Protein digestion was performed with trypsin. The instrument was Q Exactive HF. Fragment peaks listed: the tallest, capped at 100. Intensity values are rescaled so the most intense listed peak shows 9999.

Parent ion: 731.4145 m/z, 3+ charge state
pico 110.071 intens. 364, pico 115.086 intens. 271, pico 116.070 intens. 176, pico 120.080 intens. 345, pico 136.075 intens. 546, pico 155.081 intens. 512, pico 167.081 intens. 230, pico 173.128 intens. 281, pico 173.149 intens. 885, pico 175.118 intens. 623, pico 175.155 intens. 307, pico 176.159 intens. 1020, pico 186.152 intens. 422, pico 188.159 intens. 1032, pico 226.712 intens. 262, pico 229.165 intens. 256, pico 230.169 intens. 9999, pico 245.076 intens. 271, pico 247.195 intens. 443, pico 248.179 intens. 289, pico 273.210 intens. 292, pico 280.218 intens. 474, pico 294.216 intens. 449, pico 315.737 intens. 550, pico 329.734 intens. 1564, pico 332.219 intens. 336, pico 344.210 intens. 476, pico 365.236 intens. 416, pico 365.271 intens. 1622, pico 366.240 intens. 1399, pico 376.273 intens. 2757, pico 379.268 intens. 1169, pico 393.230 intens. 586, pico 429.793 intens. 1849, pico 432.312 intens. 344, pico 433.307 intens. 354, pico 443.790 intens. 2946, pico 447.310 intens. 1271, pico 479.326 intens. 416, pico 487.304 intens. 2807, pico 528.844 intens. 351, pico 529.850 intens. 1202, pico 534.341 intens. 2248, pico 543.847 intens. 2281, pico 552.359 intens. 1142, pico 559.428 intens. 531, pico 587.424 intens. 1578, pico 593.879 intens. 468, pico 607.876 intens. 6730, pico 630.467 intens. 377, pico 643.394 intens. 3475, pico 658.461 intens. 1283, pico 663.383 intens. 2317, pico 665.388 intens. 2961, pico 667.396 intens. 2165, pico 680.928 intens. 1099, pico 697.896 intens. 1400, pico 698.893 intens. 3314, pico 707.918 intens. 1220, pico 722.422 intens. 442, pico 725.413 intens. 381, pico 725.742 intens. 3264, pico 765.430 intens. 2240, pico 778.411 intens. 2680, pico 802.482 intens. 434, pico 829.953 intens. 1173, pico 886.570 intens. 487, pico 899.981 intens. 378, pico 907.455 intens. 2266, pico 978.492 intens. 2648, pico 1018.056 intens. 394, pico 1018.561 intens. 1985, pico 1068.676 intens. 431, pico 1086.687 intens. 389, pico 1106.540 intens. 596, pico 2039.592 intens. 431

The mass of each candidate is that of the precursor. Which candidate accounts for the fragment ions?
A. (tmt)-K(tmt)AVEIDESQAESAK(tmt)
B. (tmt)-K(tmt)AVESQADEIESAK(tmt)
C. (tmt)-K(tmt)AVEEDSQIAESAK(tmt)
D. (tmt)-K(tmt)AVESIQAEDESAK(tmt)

Candidate D, (tmt)-K(tmt)AVESIQAEDESAK(tmt).

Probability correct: 0.99
Explained peaks:
intact tag	230.169
b7²⁺	607.876
b8²⁺	643.394
prec-NH3³⁺	725.742
b4²⁺	443.790
b5²⁺	487.304
y1	376.273
y5	778.411
y7	978.492
y4	663.383
b6²⁺	543.847
y6	907.455
y3	534.341
b10²⁺	765.430
b1	587.424
b2²⁺	329.734
b2	658.461
y2	447.310
b9²⁺	707.918
b11²⁺	829.953
b3²⁺	379.268
y8	1106.540
a1	559.428
b4	886.570
b1²⁺	294.216
b6-H2O	1068.676
b6	1086.687
prec-H2O³⁺	725.413
b13-H2O²⁺	899.981
a2	630.467
int. ED	245.076